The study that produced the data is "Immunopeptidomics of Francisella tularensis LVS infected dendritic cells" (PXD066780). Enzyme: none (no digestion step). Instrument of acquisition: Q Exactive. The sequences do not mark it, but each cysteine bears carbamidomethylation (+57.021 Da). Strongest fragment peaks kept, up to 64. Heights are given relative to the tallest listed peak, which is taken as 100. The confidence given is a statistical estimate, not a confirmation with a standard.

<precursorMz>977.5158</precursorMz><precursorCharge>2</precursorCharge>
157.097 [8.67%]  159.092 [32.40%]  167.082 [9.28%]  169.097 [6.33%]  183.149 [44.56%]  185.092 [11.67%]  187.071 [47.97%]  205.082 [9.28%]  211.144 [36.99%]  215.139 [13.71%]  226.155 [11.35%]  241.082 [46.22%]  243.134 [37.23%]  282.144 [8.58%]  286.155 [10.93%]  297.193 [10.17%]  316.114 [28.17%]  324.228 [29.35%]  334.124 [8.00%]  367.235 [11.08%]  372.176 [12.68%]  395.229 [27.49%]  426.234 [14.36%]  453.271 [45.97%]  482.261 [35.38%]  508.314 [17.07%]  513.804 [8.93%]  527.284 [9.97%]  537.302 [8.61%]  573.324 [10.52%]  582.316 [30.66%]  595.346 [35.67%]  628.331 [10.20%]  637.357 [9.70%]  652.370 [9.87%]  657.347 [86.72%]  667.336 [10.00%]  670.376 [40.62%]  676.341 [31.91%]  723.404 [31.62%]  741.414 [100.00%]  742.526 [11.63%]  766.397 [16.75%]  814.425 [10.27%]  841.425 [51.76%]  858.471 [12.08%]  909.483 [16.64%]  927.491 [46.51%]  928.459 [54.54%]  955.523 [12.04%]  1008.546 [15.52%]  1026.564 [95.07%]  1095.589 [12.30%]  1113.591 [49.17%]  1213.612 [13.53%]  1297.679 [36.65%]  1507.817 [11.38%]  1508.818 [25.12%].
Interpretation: APKETTIWVSPSPILEEG
Match confidence: firm
Calculated monoisotopic mass: 1953.0095 Da
Share of listed intensity explained: 80%
Bond coverage: 13 of 17
Species: Mus musculus
Stretches of unproven order: A1-P2, P11-S12, P13-I14, E17-G18
Peaks accounted for: internal-SP-CO (157.097), W immonium (159.092), internal-SP-H2O (167.082), b(2)+ (169.097), internal-PI-CO (183.149), internal-SP (185.092), y(2)-H2O+ (187.071), y(2)+ (205.082), internal-PI (211.144), internal-TI (215.139), internal-PK (226.155), internal-LE (243.134), internal-PSP (282.144), internal-WV (286.155), b(3)+ (297.193), y(3)-H2O+ (316.114), internal-PIL (324.228), y(3)+ (334.124), internal-LEE (372.176), internal-PSPI (395.229), b(4)+ (426.234), internal-PILE (453.271), internal-PSPIL (508.314), b(5)+ (527.284), internal-PILEE (582.316), b(6)+ (628.331), internal-PSPILE (637.357), y(6)+ (657.347), internal-PKETTI (670.376), b(7)-H2O+ (723.404), b(7)+ (741.414), y(8)+ (841.425), b(8)-H2O+ (909.483), b(8)+ (927.491), y(9)+ (928.459), b(9)-H2O+ (1008.546), b(9)+ (1026.564), b(10)-H2O+ (1095.589), b(10)+ (1113.591), y(11)+ (1213.612), b(12)+ (1297.679), b(14)+ (1507.817)